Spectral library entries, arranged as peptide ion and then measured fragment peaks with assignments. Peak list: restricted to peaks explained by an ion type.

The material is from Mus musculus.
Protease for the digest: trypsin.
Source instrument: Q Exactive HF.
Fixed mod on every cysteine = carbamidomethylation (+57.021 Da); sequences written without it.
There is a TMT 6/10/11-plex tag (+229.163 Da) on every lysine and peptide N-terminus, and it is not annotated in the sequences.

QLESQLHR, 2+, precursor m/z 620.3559
110.072	65	immonium H
112.087	10	immonium R-NH3
158.093	13	y_1-NH3
175.119	58	y_1
230.171	100	cleaved tag
295.152	13	y_2-NH3
312.178	8	y_2
330.234	17	a_1
358.229	30	b_1
471.313	11	b_2
600.356	20	b_3
640.354	17	y_5
687.389	15	b_4
787.450	12	a_5
797.436	10	b_5-H2O
815.448	35	b_5
882.481	11	y_7
928.532	11	b_6
P(correct): 99%

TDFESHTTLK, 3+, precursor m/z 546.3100
102.056	7	immonium E
110.072	100	immonium H
120.081	13	immonium F
197.104	4	int SH-CO
225.099	8	int SH
230.171	70	cleaved tag
331.218	4	b_1
376.276	44	y_1
446.245	39	b_2
489.361	18	y_2
565.319	5	a_3
590.409	24	y_3
593.315	18	b_3
691.457	17	y_4
694.364	12	a_4
722.357	32	b_4
781.391	11	a_5
791.381	13	b_5-H2O
809.389	30	b_5
P(correct): 90%

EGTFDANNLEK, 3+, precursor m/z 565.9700
120.081	56	immonium F
141.066	6	int GT-H2O
159.077	8	int GT
186.088	4	int AN
187.072	4	int DA
230.171	79	cleaved tag
263.103	9	int FD
331.218	7	a_1
359.213	16	b_1
376.276	82	y_1
416.235	16	b_2
487.309	23	y_2-H2O
489.288	24	a_3
499.273	15	b_3-H2O
505.319	76	y_2
517.283	56	b_3
618.404	17	y_3
636.357	14	a_4
646.341	5	b_4-H2O
664.352	22	b_4
715.422	5	y_4-NH3
732.448	5	y_4
779.379	100	b_5
850.416	19	b_6
964.459	13	b_7
1061.475	5	b_8-NH3
P(correct): 99%

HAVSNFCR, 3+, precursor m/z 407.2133
110.072	37	immonium H
112.088	15	immonium R-NH3
120.081	40	immonium F
133.043	7	immonium C(cam)
158.093	15	y_1-NH3
175.119	49	y_1
184.118	23	b_1^2+
202.083	12	int SN
219.637	6	b_2^2+
230.171	73	cleaved tag
308.108	5	int FC
318.123	16	y_2-NH3
335.149	10	y_2
339.234	24	a_1
349.151	6	int SNF
367.230	100	b_1
410.273	11	a_2
438.267	48	b_2
482.218	14	y_3
579.234	8	y_4-NH3
596.264	8	y_4
666.269	5	y_5-NH3
683.294	28	y_5
P(correct): 99%

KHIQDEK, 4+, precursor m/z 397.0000
101.072	15	immonium Q
102.055	10	immonium E
110.072	56	immonium H
230.171	78	cleaved tag
294.218	42	b_1^2+
362.748	100	b_2^2+
376.276	56	y_1
419.291	10	b_3^2+
487.309	15	y_2-H2O
505.320	27	y_2
540.833	3	b_5^2+
559.434	5	a_1
587.430	16	b_1
620.348	20	y_3
724.489	3	b_2
731.379	12	y_4-NH3
P(correct): 99%

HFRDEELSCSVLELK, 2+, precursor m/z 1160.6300
230.171	100	cleaved tag
367.230	18	b_1
376.276	54	y_1
489.361	39	y_2
618.404	17	y_3
731.488	15	y_4
736.845	9	b_10-H2O^2+
745.851	11	b_10^2+
785.423	16	b_4
1026.488	9	b_6-NH3
1043.514	9	b_6
1152.113	9	p-NH3^2+
1831.888	8	b_13
P(correct): 99%